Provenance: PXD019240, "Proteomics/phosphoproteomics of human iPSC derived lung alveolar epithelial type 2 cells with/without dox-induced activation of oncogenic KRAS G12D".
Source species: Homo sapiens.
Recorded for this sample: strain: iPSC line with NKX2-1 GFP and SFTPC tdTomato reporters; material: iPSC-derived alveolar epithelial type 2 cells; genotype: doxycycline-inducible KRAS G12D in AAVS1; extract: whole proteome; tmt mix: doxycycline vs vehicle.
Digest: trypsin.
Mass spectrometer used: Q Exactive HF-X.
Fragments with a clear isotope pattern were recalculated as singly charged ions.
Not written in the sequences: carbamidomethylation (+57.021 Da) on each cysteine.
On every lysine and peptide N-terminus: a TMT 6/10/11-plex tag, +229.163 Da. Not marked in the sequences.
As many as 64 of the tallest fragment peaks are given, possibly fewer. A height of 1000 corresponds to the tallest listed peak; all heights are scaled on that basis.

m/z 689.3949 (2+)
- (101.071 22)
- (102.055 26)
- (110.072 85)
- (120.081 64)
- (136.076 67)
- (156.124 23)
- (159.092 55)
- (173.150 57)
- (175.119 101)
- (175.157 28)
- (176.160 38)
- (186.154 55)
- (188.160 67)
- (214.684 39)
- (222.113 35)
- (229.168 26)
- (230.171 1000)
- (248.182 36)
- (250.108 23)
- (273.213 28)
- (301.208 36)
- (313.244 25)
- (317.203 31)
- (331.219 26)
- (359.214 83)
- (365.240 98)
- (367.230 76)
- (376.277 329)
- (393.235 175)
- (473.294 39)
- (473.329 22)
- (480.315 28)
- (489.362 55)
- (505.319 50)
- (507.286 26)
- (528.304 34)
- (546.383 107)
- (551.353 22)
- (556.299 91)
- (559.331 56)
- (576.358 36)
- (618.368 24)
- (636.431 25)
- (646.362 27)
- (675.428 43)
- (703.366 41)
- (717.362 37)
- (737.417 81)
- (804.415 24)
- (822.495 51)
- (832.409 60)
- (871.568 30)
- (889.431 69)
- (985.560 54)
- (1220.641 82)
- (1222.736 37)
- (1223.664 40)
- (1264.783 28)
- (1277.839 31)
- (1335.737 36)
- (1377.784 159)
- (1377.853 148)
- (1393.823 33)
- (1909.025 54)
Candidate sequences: {"YYFEGIK": "99%"}
Mods: only the fixed ones
Chemical formula: C62[13C]8H102N10[15N]2O16
Calculated monoisotopic mass: 1376.7746 Da
Error: +0.5 ppm
Intensity explained: 56%
Protein: Activator of 90 kDa heat shock protein ATPase homolog 1 (AHSA1, O95433)
Position in protein: 322-328
Observed mass: 1376.775 Da
Assignments:
- (101.071 22) <unassigned>
- (102.055 26) <immonium E>
- (110.072 85) <unassigned>
- (120.081 64) <immonium F>
- (136.076 67) <immonium Y>
- (156.124 23) <unassigned>
- (159.092 55) <unassigned>
- (173.150 57) <unassigned>
- (175.119 101) <unassigned>
- (175.157 28) <unassigned>
- (176.160 38) <unassigned>
- (186.154 55) <unassigned>
- (188.160 67) <unassigned>
- (214.684 39) <unassigned>
- (222.113 35) <unassigned>
- (229.168 26) <unassigned>
- (230.171 1000) <intact tag>
- (248.182 36) <unassigned>
- (250.108 23) <unassigned>
- (273.213 28) <unassigned>
- (301.208 36) <unassigned>
- (313.244 25) <unassigned>
- (317.203 31) <unassigned>
- (331.219 26) <unassigned>
- (359.214 83) <unassigned>
- (365.240 98) <a1>
- (367.230 76) <unassigned>
- (376.277 329) <y1>
- (393.235 175) <b1>
- (473.294 39) <unassigned>
- (473.329 22) <unassigned>
- (480.315 28) <unassigned>
- (489.362 55) <y2>
- (505.319 50) <unassigned>
- (507.286 26) <unassigned>
- (528.304 34) <a2>
- (546.383 107) <y3>
- (551.353 22) <unassigned>
- (556.299 91) <b2>
- (559.331 56) <unassigned>
- (576.358 36) <unassigned>
- (618.368 24) <unassigned>
- (636.431 25) <unassigned>
- (646.362 27) <unassigned>
- (675.428 43) <y4>
- (703.366 41) <b3>
- (717.362 37) <unassigned>
- (737.417 81) <unassigned>
- (804.415 24) <a4>
- (822.495 51) <y5>
- (832.409 60) <b4>
- (871.568 30) <unassigned>
- (889.431 69) <b5>
- (985.560 54) <y6>
- (1220.641 82) <unassigned>
- (1222.736 37) <unassigned>
- (1223.664 40) <unassigned>
- (1264.783 28) <unassigned>
- (1277.839 31) <unassigned>
- (1335.737 36) <unassigned>
- (1377.784 159) <precursor>
- (1377.853 148) <unassigned>
- (1393.823 33) <unassigned>
- (1909.025 54) <unassigned>